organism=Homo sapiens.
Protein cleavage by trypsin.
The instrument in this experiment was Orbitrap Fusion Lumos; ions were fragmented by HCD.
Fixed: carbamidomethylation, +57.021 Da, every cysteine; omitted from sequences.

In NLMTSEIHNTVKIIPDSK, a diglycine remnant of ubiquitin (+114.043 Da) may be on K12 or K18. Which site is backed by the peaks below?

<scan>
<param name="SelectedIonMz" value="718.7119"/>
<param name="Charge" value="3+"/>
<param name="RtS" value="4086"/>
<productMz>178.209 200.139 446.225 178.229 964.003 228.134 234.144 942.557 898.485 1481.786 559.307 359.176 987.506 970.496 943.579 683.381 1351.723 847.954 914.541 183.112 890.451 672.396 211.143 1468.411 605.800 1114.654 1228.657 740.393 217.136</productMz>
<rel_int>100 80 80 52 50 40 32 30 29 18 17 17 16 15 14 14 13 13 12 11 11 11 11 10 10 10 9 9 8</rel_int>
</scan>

With the modification on K12 there is a fit to y(2) at 234.144, y(4) at 446.225 and y(5) at 559.307; with it on K18 there is not. The modified site is K12, giving NLMTSEIHNTVK(gg)IIPDSK.

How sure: 0.99
Assigned peaks:
200.139  a(2)
211.143  int IP
228.134  b(2)
234.144  y(2)
359.176  b(3)
446.225  y(4)
559.307  y(5)
672.396  y(6)
683.381  y(11)++
847.954  y(14)++
898.485  y(15)++
914.541  y(7)
964.003  y(16)++
1114.654  y(9)